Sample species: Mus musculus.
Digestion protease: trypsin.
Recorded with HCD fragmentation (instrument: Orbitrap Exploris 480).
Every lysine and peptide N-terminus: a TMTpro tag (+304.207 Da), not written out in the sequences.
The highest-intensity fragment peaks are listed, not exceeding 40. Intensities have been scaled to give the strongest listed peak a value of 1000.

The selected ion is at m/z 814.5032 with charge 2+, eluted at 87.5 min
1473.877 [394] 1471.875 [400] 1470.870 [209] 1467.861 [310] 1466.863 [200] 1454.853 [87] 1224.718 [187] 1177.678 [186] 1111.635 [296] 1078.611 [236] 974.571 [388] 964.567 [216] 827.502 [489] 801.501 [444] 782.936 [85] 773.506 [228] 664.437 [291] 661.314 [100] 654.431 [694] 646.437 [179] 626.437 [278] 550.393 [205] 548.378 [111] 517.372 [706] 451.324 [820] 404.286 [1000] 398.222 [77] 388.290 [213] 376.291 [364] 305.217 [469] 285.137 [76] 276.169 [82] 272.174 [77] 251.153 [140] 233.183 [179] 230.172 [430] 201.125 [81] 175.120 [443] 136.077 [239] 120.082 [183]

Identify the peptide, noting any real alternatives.
1. VLHFYNVK, 99%

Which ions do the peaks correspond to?
b1 at 404.29, y1 at 451.32, b2 at 517.37, b3 at 654.43, y4 at 827.50, intact tag at 305.22, b4 at 801.50, y5 at 974.57, a1 at 376.29, y6 at 1111.64, y3 at 664.44, a3 at 626.44, imm(Y) at 136.08, b6 at 1078.61, a4 at 773.51, b5 at 964.57, y2 at 550.39, y7 at 1224.72, b7 at 1177.68, imm(F) at 120.08, internal-LH at 251.15, internal-LHF at 398.22, internal-HF at 285.14